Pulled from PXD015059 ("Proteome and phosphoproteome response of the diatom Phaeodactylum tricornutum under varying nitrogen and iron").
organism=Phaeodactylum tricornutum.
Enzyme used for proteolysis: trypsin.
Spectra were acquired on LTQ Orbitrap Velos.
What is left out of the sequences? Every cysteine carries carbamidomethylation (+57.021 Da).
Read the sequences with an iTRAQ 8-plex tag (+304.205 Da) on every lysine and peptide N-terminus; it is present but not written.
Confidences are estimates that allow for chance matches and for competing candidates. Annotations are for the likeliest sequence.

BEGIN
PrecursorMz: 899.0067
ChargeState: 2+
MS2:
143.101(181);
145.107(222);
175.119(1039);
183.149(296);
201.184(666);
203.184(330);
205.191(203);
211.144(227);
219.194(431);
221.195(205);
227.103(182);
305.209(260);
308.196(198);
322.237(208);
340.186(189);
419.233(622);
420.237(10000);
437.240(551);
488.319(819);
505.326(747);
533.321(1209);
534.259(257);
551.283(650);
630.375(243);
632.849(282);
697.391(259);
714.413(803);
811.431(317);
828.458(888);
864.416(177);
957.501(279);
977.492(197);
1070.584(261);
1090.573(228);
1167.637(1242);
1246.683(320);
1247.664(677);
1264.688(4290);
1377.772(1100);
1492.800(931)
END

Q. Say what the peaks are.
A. 420.237 b1, 1264.688 y11, 1167.637 y10, 533.321 b2, 1377.772 y12, 175.119 y1, 828.458 y7, 488.319 y4, 714.413 y6, 505.326 a2, 1247.664 y11-NH3, 551.283 int. PPLEN, 437.240 int. PPLE, 1246.683 y11-H2O, 811.431 y7-NH3, 183.149 int. IP-CO, 632.849 y11^2, 957.501 y8, 1070.584 y9, 697.391 y6-NH3, 630.375 b3, 211.144 int. IP, 308.196 int. IPP, 340.186 int. PLE, 227.103 int. PE

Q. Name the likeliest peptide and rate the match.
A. DIPPLENPESLLR
Certainty: secure
Other contenders: none in contention

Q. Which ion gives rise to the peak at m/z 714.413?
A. m/z: 714.413 | Ion: y6 | Description: the last 6 residues (PESLLR), charge 1+

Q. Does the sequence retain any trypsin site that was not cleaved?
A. No.